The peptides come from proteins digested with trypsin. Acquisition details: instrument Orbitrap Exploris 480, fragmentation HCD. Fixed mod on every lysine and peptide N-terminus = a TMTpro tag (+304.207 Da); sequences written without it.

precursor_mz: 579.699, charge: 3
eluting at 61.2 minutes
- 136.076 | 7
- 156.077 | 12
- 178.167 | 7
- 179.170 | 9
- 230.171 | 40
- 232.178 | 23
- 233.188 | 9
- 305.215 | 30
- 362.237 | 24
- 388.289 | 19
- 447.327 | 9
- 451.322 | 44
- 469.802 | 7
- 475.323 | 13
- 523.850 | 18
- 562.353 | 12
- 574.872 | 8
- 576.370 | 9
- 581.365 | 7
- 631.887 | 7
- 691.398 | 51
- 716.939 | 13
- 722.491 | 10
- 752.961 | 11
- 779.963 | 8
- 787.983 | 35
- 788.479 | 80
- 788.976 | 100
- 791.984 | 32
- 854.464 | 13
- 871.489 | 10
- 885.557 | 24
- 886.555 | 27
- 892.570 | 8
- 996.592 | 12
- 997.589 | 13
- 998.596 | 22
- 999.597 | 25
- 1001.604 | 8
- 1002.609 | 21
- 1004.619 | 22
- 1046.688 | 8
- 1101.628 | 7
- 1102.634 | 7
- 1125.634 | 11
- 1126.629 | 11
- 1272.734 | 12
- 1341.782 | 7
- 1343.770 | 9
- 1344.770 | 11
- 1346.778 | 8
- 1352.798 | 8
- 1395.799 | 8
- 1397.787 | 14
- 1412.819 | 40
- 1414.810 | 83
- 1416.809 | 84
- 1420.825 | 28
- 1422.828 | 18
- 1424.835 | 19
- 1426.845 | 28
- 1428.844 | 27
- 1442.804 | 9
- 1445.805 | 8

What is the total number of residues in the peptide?
Residue count: 7.

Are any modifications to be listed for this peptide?
No.

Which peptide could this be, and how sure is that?
GITDYKK
Match confidence: near certain, 99%

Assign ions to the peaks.
136.076 (Y immonium) | 305.215 (cleaved tag) | 362.237 (b1) | 447.327 (a2) | 451.322 (y1) | 475.323 (b2) | 523.850 (y3^2) | 576.370 (b3) | 581.365 (y4^2) | 631.887 (y5^2) | 691.398 (b4) | 854.464 (b5) | 1046.688 (y3)

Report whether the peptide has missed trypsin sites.
1, after K6.

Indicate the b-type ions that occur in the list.
b1, b2, b3, b4 and b5.

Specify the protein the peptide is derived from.
Voltage-dependent calcium channel subunit alpha-2/delta-1 (Cacna2d1, O08532), residues 329 to 335.